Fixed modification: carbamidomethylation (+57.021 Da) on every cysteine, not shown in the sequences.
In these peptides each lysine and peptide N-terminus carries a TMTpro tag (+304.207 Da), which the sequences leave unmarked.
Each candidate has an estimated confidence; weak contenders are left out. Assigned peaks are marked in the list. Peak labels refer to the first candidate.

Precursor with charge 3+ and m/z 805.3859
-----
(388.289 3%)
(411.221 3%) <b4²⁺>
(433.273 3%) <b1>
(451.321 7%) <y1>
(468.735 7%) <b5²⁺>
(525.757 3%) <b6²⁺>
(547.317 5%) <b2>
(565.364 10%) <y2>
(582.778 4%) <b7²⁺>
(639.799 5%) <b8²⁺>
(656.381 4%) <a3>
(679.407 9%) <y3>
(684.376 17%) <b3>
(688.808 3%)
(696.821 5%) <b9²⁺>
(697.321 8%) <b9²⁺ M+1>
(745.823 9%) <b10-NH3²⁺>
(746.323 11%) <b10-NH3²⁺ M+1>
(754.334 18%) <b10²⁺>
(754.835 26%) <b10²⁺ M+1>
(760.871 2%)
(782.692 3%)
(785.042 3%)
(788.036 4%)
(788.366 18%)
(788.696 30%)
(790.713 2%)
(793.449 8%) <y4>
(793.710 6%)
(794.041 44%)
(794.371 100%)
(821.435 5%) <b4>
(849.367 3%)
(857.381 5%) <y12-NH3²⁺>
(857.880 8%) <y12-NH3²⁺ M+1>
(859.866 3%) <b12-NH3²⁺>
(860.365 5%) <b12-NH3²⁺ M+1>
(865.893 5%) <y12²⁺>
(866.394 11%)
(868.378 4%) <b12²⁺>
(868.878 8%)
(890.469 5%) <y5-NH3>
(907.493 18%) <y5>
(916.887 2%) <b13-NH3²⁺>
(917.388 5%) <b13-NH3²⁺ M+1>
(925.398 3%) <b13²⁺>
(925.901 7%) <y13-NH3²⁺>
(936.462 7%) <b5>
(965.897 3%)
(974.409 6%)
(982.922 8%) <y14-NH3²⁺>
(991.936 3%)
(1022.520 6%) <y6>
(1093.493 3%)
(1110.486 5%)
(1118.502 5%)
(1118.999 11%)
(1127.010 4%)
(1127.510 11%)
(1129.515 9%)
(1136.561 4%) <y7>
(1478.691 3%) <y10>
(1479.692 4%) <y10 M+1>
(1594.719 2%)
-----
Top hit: QNHHDNNNNDNNNNK
Estimated confidence: almost certain
Modified residues: only the fixed ones; Chemical formula: C83[13C]14H150N32[15N]4O36; Precursor mass error: -0.2 ppm; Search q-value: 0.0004

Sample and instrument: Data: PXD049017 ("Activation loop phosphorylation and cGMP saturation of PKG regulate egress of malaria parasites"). Material from Plasmodium falciparum 3D7 was analysed. Sample conditions: strain: 3D7; material: schizonts; treatment: compound 2 for 2 h then washout for 15 min; extract: phosphopeptides (SMOAC TiO2 and Fe-NTA), high pH reversed-phase fraction; tmt mix: PKG-GFP control, pkg T695A and pkg T695E lines (rapamycin treated), 3 biological x 2 technical replicates; fraction: 4. The sample was digested using trypsin. MS/MS on Orbitrap Eclipse, fragmentation by CID.